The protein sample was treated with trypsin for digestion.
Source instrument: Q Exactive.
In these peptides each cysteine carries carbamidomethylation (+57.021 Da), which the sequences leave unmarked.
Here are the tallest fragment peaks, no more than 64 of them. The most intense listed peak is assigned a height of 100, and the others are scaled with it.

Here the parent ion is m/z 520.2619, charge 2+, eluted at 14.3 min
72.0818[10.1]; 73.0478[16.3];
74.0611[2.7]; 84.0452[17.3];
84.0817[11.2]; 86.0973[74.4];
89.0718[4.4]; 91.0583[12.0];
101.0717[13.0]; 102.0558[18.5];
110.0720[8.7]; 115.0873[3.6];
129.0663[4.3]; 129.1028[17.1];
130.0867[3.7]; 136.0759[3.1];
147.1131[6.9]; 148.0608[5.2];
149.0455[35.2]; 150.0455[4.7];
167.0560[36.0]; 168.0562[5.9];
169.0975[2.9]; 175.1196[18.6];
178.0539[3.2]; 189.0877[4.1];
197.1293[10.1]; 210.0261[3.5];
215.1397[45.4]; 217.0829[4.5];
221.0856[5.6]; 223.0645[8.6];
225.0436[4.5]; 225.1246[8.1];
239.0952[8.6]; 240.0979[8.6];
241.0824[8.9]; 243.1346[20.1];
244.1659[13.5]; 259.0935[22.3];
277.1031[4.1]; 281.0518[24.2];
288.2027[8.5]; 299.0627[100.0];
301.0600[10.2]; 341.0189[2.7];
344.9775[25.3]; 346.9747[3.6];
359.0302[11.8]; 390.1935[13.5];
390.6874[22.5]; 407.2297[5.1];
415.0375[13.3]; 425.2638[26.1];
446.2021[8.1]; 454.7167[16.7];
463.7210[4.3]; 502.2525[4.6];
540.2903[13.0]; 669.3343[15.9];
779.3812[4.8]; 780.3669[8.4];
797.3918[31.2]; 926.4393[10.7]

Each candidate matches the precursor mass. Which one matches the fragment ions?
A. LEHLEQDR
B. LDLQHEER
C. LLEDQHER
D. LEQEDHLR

LEQEDHLR, labeled D.

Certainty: near certain
Marked peaks: 84.0452 immonium E-H2O | 86.0973 immonium L/I | 101.0717 immonium Q | 102.0558 immonium E | 110.0720 immonium H | 175.1196 y1 | 215.1397 a2 | 225.1246 b2-H2O | 243.1346 b2 | 288.2027 y2 | 390.1935 y6-H2O(2+) | 390.6874 y6-NH3(2+) | 425.2638 y3 | 454.7167 y7-H2O(2+) | 463.7210 y7(2+) | 540.2903 y4 | 669.3343 y5 | 779.3812 y6-H2O | 780.3669 y6-NH3 | 797.3918 y6 | 926.4393 y7